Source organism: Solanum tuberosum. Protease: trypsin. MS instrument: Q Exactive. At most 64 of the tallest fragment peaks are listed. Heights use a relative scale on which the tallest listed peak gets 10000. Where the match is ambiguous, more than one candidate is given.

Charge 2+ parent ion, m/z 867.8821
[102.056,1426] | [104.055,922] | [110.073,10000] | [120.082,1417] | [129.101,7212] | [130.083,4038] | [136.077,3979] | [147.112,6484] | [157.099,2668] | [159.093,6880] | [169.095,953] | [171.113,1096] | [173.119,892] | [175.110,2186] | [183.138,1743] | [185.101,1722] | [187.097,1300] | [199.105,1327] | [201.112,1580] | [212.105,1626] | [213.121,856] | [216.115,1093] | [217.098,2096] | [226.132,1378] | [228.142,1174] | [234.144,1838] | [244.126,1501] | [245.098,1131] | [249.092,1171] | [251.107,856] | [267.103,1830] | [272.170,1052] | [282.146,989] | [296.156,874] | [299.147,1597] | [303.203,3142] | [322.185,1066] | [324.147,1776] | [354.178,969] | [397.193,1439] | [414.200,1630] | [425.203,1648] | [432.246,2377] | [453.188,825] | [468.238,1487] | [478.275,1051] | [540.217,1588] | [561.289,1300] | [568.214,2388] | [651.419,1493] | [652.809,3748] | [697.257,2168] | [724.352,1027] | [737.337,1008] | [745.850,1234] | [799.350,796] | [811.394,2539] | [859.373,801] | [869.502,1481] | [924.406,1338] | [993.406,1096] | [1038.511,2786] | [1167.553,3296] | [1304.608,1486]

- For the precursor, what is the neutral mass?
  It is 1733.750 Da, since (m/z − 1.00728) × 2 gives that value.

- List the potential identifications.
  1) DEWHENLSYEEGVK - 0.99

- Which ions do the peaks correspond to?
  y1 = 147.112; y3 = 303.203; y4 = 432.246; y5 = 561.289; y6 = 724.352; y9 = 1038.511; y10 = 1167.553; y11 = 1304.608; y11++ = 652.809; y12++ = 745.850; b4 = 568.214; b5 = 697.257; y1-H2O = 129.101; y7-H2O++ = 397.193; y12-NH3++ = 737.337; b8-H2O = 993.406; a4 = 540.217; precursor-NH3++ = 859.373; int GV = 157.099; int WH = 324.147; int EWH = 453.188; E immonium = 102.056; H immonium = 110.073; Y immonium = 136.077; W immonium = 159.093